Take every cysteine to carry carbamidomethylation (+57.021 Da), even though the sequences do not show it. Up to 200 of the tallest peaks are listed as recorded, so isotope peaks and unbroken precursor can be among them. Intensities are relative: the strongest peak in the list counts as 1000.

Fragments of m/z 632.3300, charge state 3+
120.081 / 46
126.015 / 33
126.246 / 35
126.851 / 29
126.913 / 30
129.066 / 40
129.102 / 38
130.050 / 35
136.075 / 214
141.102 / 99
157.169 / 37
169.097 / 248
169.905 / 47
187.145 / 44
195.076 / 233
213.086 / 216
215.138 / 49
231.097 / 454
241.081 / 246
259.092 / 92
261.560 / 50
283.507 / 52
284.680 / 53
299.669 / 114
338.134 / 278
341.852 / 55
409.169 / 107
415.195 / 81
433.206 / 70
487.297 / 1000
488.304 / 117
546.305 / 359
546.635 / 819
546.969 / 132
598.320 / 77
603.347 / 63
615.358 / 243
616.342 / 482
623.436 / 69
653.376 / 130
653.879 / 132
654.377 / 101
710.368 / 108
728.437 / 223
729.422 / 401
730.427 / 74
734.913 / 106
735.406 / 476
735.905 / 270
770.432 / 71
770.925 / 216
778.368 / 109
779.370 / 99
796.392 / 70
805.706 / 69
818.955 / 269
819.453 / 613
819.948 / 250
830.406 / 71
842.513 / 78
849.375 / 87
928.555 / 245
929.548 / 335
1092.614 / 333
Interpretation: QEPAYTLYSLIQ(deam)PSRK
Confidence: moderate
Runners-up: Q(deam)EPAYTLYSLIQPSRK - very weak
The fragments leave the site open.
From protein: Natural killer cell receptor 2B4 (CD244, Q9BZW8)
Observed mass: 1893.968 Da
Ions assigned (top candidate): 129.102: y1-H2O, 136.075: immonium Y, 141.102: internal PA-CO, 169.097: internal PA, 187.145: internal TL-CO, 215.138: internal TL, 241.081: b2-NH3, 299.669: y5-H2O++, 338.134: b3-NH3, 409.169: b4-NH3, 433.206: internal PAYT, 487.297: y4, 488.304: y4 M+1, 546.635: y14+++, 546.969: y14+++ M+1, 598.320: y5-H2O, 603.347: y10++, 616.342: y5, 653.879: y11++, 654.377: y11++ M+1, 729.422: y6, 730.427: y6 M+1, 735.406: y12++, 735.905: y12++ M+1, 770.925: y13++, 819.453: y14++, 819.948: y14++ M+1, 842.513: y7, 929.548: y8, 1092.614: y9

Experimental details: Taxonomy: Homo sapiens. Fragmentation method: HCD.